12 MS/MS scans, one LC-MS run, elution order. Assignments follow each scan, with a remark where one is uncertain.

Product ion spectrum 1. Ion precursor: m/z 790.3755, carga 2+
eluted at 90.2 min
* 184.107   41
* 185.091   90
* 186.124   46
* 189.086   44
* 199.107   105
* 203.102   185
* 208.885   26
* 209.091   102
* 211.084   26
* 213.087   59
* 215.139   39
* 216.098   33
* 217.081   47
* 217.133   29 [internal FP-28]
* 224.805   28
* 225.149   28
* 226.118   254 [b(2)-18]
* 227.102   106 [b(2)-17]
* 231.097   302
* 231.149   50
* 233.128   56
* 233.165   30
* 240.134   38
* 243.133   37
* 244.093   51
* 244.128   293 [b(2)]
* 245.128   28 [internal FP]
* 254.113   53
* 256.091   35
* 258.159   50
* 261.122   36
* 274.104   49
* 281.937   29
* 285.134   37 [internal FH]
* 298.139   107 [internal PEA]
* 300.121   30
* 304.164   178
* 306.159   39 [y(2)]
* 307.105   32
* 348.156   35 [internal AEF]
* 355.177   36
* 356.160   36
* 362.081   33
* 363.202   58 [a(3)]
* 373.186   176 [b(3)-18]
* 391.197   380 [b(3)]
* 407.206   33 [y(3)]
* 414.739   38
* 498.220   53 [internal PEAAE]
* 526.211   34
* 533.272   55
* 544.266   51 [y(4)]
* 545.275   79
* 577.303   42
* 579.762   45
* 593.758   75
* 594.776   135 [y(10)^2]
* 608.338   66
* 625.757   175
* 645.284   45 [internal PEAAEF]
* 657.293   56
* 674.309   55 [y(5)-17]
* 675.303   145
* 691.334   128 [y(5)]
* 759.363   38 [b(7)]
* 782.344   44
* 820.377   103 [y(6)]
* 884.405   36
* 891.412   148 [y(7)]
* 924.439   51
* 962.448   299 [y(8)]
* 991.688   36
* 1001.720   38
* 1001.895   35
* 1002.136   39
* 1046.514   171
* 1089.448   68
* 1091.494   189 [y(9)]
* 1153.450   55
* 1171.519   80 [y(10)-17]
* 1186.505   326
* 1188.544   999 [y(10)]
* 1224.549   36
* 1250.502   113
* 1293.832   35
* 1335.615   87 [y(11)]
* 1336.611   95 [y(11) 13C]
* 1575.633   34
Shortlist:
  DKFPEAAEFHTMR isolated at M+1: 99%

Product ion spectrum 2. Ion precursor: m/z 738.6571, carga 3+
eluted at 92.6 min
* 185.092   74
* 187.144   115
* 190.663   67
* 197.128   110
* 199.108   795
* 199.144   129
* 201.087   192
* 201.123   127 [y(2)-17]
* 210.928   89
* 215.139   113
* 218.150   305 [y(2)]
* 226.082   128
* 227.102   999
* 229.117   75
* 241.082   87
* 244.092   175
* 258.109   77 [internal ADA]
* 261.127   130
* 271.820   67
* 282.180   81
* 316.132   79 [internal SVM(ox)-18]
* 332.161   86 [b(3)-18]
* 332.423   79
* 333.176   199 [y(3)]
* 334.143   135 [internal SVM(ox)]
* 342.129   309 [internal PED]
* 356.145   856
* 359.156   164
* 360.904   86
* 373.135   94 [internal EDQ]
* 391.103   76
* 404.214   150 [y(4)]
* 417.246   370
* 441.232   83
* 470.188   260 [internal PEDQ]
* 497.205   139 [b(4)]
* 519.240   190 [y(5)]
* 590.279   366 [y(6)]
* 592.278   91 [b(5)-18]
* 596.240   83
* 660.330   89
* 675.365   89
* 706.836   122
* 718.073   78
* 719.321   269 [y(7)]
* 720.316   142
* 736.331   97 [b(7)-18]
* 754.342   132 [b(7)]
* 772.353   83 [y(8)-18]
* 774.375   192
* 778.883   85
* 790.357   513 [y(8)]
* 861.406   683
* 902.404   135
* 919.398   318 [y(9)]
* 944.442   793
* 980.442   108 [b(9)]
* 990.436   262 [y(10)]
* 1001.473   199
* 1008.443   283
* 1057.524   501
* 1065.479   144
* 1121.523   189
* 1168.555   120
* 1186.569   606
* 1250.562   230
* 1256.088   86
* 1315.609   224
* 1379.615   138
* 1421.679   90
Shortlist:
  YSVM(ox)LGSPEDQAEAEADADAK isolated at M+1: 99%

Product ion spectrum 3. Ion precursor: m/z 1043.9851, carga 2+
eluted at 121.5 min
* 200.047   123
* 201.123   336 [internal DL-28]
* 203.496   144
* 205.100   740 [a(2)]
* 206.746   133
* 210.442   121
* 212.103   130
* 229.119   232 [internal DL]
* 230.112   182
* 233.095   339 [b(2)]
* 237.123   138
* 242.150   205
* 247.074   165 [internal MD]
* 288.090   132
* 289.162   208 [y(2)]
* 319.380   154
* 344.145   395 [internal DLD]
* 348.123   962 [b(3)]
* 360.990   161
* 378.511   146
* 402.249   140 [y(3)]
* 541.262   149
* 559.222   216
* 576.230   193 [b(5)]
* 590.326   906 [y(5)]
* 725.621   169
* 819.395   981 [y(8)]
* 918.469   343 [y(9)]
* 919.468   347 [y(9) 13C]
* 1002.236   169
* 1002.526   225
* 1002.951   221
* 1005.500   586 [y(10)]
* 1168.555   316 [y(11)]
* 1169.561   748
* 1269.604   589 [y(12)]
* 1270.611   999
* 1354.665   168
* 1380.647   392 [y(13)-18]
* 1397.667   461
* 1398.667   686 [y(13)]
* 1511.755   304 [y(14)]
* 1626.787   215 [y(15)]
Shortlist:
  TMDLDLQ(deam)TYSVGGDSTINR: 80%
  TMDLDLQTYSVGGDSTINR isolated at M+1: 10%
Either deamidation, or the instrument picked a heavier isotope.

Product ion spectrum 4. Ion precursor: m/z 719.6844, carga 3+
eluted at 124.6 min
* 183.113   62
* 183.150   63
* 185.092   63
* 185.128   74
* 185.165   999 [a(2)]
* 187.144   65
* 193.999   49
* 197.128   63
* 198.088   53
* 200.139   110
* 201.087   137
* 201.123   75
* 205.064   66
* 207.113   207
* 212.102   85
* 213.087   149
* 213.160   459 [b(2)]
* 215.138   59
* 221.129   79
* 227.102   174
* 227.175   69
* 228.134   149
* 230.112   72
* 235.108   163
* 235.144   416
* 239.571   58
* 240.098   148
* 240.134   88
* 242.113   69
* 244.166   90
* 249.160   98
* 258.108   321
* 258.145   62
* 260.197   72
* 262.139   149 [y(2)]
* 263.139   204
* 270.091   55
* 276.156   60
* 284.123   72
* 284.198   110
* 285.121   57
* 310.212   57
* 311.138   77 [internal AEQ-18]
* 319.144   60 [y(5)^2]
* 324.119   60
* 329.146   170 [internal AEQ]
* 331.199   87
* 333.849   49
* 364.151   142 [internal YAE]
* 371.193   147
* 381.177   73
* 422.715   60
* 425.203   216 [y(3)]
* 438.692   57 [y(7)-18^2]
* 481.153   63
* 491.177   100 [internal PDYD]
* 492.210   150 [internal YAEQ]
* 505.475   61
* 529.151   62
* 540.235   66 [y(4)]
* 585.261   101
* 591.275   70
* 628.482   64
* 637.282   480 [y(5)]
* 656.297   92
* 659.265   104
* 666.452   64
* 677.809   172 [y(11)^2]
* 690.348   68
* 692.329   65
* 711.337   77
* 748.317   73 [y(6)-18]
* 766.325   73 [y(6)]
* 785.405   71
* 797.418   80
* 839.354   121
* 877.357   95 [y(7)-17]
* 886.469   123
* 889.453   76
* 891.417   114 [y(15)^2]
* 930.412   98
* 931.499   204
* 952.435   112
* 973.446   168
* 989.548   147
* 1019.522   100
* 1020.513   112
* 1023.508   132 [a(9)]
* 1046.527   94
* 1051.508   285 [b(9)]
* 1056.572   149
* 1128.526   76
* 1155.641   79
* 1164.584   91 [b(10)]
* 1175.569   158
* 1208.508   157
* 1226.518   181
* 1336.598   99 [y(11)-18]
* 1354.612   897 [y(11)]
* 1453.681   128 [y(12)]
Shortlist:
  VLYAEQVPEIVQEPDYDK and a sodium ion in place of a proton (+21.982 Da), position not fixed by the fragments: 90%

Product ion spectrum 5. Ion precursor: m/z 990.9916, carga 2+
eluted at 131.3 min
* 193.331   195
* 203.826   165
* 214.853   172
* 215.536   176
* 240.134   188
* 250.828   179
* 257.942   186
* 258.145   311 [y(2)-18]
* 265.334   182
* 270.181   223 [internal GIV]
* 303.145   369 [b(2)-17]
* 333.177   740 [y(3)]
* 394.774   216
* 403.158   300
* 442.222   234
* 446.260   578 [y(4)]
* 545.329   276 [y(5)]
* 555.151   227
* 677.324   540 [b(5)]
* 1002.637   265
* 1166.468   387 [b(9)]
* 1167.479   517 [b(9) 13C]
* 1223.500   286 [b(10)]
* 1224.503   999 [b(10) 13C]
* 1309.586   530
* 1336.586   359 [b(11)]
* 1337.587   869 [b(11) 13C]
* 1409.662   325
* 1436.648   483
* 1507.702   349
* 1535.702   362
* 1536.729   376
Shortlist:
  YRLEDMENDGIVVLGEK isolated at M+1: 75%
  YRLEDMEN(deam)DGIVVLGEK: 15%
Either deamidation, or the instrument picked a heavier isotope.

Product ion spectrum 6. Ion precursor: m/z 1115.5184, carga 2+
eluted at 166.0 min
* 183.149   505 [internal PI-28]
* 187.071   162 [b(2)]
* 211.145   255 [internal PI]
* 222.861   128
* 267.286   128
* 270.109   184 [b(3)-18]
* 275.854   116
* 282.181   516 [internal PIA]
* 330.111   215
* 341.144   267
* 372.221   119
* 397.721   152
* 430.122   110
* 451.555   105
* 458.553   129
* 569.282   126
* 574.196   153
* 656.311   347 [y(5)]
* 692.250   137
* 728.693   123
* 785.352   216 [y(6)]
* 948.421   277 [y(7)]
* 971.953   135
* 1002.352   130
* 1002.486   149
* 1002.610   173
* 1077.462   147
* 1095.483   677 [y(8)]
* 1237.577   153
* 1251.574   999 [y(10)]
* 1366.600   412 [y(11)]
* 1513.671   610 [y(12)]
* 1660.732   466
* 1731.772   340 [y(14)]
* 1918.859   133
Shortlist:
  GETPIAFFDGVFYESHQER isolated at M+1: 99%

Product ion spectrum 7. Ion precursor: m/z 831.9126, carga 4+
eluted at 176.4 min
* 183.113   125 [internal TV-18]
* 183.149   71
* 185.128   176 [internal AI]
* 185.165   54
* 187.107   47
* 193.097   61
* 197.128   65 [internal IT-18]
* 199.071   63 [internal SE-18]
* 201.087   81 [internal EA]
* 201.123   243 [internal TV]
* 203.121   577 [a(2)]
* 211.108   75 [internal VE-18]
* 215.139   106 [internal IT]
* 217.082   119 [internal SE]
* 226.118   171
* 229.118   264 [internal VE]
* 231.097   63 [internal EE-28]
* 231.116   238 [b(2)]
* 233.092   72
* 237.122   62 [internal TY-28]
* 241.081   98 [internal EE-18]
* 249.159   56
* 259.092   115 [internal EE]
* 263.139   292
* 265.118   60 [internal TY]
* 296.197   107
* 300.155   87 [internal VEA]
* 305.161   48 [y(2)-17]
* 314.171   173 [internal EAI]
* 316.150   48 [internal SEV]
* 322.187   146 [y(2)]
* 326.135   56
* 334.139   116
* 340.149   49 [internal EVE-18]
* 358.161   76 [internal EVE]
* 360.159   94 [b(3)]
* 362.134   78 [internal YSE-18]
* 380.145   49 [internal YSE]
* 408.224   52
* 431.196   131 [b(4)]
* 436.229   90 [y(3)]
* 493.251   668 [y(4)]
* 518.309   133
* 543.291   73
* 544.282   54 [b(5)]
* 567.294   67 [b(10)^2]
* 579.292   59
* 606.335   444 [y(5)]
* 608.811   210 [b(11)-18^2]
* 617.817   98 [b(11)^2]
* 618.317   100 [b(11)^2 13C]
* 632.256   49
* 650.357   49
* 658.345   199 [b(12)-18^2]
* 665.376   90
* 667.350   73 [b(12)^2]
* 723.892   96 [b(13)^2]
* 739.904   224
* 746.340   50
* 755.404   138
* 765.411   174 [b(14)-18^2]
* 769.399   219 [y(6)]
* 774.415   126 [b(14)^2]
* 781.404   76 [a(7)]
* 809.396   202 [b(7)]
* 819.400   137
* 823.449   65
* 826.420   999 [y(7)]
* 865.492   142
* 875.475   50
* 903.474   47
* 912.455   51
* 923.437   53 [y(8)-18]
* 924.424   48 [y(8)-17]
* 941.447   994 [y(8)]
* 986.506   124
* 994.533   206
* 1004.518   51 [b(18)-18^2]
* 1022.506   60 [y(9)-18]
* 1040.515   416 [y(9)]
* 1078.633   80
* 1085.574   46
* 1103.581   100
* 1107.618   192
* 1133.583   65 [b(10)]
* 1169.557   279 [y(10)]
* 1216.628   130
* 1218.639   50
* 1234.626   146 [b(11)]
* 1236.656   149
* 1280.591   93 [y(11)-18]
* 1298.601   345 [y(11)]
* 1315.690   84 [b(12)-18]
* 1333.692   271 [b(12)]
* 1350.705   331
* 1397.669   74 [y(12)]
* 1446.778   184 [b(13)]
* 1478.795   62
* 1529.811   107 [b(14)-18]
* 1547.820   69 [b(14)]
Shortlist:
  MVEAIQHPNITVLTYSEVEEVDGYIGNFR isolated at M+1: 99%

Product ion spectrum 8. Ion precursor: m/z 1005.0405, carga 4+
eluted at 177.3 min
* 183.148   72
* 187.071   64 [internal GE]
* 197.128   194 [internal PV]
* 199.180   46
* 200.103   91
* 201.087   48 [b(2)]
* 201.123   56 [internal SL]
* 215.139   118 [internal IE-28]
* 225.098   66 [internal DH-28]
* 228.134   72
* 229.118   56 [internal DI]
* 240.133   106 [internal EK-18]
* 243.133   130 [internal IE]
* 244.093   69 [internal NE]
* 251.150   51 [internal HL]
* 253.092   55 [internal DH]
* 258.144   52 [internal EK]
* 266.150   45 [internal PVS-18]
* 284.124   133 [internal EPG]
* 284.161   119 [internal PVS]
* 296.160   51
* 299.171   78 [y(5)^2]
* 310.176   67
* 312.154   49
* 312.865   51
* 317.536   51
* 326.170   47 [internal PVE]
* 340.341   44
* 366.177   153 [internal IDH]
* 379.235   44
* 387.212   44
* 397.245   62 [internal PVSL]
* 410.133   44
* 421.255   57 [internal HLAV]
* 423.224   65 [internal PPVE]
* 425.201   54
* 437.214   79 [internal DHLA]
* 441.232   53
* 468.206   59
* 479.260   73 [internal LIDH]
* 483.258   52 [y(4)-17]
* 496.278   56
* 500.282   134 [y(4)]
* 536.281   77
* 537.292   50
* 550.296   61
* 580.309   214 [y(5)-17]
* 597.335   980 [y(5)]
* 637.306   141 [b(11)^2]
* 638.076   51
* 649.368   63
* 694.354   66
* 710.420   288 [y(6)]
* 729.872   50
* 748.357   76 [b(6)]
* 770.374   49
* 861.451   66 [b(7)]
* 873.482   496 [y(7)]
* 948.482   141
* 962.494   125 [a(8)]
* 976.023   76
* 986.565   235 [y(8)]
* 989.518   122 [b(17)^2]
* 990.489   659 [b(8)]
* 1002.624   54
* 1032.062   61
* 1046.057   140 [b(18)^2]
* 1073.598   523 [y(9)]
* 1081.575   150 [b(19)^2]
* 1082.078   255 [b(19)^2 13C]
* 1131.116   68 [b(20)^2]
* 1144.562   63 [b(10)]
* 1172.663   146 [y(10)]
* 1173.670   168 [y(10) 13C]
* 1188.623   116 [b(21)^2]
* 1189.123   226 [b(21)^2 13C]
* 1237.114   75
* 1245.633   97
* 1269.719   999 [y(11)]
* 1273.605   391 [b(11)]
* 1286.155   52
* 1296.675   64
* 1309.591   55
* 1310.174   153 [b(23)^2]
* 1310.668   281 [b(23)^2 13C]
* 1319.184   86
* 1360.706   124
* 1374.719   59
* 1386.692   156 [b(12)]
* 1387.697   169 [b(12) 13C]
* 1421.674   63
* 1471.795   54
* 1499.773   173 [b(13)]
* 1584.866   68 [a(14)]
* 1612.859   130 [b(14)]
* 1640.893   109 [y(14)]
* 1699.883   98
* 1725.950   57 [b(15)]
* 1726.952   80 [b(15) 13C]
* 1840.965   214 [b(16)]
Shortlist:
  AEYIRDIEPGEILLIDHLAVDNEKPVSLYLPPVER isolated at M+1: 98%

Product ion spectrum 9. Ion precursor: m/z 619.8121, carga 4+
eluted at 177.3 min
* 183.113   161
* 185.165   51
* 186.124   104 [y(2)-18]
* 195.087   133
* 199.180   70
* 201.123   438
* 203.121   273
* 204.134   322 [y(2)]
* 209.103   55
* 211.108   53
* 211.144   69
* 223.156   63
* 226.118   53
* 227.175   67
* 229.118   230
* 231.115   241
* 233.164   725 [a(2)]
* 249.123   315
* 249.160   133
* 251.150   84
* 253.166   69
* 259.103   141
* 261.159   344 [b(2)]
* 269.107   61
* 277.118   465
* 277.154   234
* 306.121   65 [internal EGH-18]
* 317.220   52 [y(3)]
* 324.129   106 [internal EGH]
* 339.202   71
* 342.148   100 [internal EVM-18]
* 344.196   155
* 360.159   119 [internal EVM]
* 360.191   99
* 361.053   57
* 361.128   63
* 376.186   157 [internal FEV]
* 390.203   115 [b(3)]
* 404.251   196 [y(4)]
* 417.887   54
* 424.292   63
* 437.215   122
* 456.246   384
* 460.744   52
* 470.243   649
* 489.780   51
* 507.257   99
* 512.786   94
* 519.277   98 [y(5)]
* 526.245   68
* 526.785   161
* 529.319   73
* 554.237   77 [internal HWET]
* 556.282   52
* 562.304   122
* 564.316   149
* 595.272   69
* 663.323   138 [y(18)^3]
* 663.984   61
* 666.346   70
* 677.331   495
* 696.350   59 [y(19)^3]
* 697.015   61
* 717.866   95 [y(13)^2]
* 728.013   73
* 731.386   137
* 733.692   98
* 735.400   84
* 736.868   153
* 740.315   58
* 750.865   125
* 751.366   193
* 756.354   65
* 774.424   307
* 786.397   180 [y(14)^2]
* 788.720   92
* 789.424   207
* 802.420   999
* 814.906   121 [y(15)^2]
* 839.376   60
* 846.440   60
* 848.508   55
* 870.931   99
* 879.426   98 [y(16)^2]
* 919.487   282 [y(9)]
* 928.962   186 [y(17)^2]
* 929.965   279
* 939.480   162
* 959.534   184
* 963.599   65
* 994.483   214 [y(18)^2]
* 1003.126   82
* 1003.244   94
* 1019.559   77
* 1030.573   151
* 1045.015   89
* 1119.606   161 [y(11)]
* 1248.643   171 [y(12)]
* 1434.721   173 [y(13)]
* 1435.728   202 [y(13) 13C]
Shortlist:
  IFEVMVEGHWETVGMLVDSLGK: 75%
  something unlisted: 25%

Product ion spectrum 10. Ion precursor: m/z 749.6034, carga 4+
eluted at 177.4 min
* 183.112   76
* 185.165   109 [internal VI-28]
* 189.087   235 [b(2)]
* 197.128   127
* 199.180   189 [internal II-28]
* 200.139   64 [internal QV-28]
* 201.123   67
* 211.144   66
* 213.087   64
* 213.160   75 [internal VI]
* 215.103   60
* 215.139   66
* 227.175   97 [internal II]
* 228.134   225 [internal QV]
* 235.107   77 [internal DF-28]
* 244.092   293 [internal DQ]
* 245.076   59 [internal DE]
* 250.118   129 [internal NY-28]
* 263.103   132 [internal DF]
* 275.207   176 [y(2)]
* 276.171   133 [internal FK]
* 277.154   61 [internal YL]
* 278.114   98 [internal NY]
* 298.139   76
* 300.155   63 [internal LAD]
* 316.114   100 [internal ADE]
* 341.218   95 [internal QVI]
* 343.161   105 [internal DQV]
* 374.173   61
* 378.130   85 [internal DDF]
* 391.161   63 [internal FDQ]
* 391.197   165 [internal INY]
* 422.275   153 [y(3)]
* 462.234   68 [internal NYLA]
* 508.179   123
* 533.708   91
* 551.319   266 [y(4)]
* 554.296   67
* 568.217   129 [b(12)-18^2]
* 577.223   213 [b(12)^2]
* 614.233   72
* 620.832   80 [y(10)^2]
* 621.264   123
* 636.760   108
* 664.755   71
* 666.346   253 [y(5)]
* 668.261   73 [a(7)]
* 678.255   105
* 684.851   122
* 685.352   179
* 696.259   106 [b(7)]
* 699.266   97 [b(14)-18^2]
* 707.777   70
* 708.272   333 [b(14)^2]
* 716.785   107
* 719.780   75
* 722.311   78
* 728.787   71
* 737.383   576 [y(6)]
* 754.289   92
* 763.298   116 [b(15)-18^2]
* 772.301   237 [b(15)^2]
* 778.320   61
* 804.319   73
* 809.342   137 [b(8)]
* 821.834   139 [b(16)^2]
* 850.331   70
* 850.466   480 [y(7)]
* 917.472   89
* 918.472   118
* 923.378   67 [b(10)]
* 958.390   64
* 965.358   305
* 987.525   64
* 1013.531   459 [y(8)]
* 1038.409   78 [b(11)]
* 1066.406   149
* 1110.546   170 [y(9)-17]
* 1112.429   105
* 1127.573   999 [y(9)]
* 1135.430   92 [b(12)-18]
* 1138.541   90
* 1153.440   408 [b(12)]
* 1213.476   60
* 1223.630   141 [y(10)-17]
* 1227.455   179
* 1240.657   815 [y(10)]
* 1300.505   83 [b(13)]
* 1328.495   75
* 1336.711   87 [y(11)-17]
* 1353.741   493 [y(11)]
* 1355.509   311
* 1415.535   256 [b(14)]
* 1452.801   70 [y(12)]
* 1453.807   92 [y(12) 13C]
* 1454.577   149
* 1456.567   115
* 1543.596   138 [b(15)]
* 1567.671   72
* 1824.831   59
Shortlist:
  STDGD(-h2o)THLGGDDFDQVIINYLADEFKK: 30%
  STDGDT(-h2o)HLGGDDFDQVIINYLADEFKK: 30%
  STD(-h2o)GDTHLGGDDFDQVIINYLADEFKK: 25%
  something unlisted: 15%
The site of the modification is ambiguous.

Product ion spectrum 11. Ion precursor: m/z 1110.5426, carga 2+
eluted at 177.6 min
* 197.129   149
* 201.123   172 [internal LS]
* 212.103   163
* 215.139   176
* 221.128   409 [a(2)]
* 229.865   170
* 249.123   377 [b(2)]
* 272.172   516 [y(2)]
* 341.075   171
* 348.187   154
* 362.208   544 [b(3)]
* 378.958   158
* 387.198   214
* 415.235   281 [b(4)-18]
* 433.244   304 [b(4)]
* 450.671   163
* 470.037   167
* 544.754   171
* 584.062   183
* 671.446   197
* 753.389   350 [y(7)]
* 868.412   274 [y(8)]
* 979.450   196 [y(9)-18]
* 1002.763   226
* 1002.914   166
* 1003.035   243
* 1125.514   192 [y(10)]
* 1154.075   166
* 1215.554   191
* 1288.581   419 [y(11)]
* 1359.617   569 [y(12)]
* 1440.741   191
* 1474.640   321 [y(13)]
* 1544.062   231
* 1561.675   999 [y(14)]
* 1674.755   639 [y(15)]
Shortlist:
  TFLALLSDAYQEDVVD(-h2o)GEPR: 55%
  TFLALLSDAYQEDVVDGE(-h2o)PR: 25%
  something unlisted: 20%
The site of the modification is ambiguous.

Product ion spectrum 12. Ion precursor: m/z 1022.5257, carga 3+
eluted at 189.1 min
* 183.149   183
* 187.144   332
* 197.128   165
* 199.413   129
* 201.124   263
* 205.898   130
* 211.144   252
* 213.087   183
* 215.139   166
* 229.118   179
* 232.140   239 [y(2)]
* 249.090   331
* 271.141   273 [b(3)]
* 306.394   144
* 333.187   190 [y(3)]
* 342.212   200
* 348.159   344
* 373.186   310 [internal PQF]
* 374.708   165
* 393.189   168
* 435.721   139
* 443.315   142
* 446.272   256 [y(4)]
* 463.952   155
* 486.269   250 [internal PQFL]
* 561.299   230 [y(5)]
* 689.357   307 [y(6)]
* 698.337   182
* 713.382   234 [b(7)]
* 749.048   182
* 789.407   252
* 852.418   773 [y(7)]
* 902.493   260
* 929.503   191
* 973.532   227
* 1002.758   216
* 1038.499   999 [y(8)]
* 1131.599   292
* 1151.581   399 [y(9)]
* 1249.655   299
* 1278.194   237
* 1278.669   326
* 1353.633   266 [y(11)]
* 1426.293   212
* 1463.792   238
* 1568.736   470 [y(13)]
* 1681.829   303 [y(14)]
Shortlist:
  VGNVTLEPQFLSVLTNSDIWYQDITGR: 99%

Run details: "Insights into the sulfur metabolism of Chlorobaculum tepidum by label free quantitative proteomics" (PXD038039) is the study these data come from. The sample originates from Chlorobaculum tepidum TLS. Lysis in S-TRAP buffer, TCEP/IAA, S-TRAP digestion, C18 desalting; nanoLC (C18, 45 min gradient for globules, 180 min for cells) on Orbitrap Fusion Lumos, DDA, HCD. Experimental condition: material: whole cell lysate; time: 20 hours post incubation. The digesting enzyme was trypsin. These are HCD spectra.